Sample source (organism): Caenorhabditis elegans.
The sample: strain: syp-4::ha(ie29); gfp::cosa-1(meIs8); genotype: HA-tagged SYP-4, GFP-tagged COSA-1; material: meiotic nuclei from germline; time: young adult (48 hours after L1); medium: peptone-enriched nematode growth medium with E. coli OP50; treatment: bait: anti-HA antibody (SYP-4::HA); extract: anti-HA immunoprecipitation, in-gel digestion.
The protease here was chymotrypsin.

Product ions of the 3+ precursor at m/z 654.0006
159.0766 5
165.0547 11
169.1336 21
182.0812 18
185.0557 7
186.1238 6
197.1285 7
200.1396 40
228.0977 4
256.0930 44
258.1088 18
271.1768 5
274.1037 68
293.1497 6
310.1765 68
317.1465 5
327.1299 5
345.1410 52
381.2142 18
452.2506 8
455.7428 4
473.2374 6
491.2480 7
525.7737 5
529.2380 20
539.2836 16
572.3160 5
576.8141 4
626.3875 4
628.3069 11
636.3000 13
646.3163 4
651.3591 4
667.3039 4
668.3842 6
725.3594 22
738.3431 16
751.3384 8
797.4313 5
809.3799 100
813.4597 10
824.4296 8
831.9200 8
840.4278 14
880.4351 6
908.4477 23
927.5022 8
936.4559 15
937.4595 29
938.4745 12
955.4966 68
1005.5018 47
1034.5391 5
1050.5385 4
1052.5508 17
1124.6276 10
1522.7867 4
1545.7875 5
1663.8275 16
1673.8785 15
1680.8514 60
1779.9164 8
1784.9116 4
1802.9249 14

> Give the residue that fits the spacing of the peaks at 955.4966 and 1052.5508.
A gap of 97.0542 fits proline (P), residue mass 97.0528.

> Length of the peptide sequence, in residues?
The peptide has 18 residues.

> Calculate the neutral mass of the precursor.
1958.980 Da, the result of (m/z minus 1.00728) times 3.

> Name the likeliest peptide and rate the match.
GTEKRPTANPVAARDDVY
Estimated confidence: 99%

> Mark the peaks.
m/z 159.0766: b2
m/z 182.0812: y1
m/z 572.3160: b5
m/z 646.3163: y12^2
m/z 651.3591: b6-H2O
m/z 667.3039: y5
m/z 738.3431: y6
m/z 809.3799: y7
m/z 824.4296: b8-NH3
m/z 831.9200: b16-NH3^2
m/z 840.4278: b16^2
m/z 908.4477: y8
m/z 927.5022: a9
m/z 938.4745: b9-NH3
m/z 955.4966: b9
m/z 1005.5018: y9
m/z 1034.5391: b10-H2O
m/z 1052.5508: b10